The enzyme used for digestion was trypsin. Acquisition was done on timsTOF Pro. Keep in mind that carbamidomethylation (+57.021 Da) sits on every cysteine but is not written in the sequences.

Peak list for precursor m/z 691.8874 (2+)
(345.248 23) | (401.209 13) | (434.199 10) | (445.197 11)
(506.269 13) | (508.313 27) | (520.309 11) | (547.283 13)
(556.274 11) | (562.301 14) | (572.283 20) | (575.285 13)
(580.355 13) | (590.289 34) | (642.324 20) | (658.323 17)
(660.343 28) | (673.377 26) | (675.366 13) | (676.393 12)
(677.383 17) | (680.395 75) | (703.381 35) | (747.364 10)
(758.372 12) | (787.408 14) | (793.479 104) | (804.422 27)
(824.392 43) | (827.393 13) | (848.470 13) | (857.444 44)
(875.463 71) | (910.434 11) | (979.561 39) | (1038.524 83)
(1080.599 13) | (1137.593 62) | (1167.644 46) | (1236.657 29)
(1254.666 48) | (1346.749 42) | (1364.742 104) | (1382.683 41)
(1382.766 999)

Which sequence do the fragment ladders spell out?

The precursor ion (m/z 691.8874, charge 2+) has a neutral mass of 1381.760 Da.

y ladder from the C-terminus, baseline water + proton = 19.018:
y? 345.248: +326.230 = an open gap
y? 508.313: +163.065 = Y
y? 680.395: +172.082 = tentatively A + T, order unknown
y? 793.479: +113.084 = L/I
y? 979.561: +186.082 = W
y? 1080.599: +101.038 = T
y? 1167.644: +87.045 = S
y? 1254.666: +87.022 = S
From the last y ion to the intact peptide (MH+): 128.10 = K

b ladder as read from the N-terminus, with a proton (1.007) as the base:
b? 590.289: +589.282 = an open gap
b? 703.381: +113.092 = L/I
b? 804.422: +101.041 = T
b? 875.463: +71.041 = A
b? 1038.524: +163.061 = Y
b? 1137.593: +99.069 = V
b? 1236.657: +99.064 = V
From the last b ion to the whole peptide (MH+, less water): 128.10 = K

Matched to KSSTWLTAYVVK, 1381.761 Da calc. The steps do not tell L from I, so the letters chosen there are not shown by the ladders.

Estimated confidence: 99%
Annotation: precursor (1382.766); y7 (793.479); b9 (1038.524); y6 (680.395); b8 (875.463); b10 (1137.593); y11 (1254.666); y10 (1167.644); b8-H2O (857.444); y8 (979.561); b6 (703.381); b5 (590.289); b11 (1236.657); b7 (804.422); y4 (508.313); y3 (345.248); b5-H2O (572.283); b7-NH3 (787.408); y9 (1080.599)